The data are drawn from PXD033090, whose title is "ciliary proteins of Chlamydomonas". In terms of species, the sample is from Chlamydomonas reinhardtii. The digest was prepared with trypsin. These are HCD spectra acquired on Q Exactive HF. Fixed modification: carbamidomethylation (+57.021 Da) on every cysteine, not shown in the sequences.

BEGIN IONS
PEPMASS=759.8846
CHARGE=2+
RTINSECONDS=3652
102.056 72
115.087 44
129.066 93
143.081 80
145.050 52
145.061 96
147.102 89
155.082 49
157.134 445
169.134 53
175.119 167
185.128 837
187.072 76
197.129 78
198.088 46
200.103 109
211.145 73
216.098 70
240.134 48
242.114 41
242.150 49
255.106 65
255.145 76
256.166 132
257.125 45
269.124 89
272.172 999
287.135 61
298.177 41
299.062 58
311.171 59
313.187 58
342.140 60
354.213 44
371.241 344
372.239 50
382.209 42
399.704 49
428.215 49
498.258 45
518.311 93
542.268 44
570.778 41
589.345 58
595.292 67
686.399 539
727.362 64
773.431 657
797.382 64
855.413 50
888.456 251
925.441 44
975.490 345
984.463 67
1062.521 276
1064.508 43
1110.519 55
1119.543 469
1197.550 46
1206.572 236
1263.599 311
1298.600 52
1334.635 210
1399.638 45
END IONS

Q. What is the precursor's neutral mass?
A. 1517.755 Da, where the mass equals 2 times (m/z − 1.00728).

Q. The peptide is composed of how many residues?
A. The peptide is 16 residues long.

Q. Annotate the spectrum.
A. y1 +R 175.119 | y2 +P 272.172 | y3 +V 371.241 | y4 +F 518.311 | y5 +A 589.345 | y6 +P 686.399 | y7 +S 773.431 | y8 +D 888.456 | y9 +S 975.490 | y10 +S 1062.521 | y11 +G 1119.543 | y12 +S 1206.572 | y13 +G 1263.599 | y14 +A 1334.635 | b2 +LA 185.128 | b3 +A 256.166 | b4 +G 313.187 | y2-NH3 255.145 | y3-NH3 354.213 | b5-H2O 382.209 | a2 157.134 | int. AA-CO 115.087 | int. AG 129.066 | int. AA 143.081 | int. GS 145.061 | int. VP-CO 169.134 | int. VP 197.129 | int. AGS-H2O 198.088 | int. AAG 200.103 | int. AGS 216.098 | int. AAGS 287.135

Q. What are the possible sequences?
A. LAAGSGSSDSPAFVPR
Conf.: very strong

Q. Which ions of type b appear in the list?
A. b2, b3 and b4.

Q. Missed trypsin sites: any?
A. None present.

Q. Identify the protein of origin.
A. Uncharacterized protein (CHLRE_09g392867v5, A0A2K3DCH9), residues 702 to 717 (shared; other genes: 1).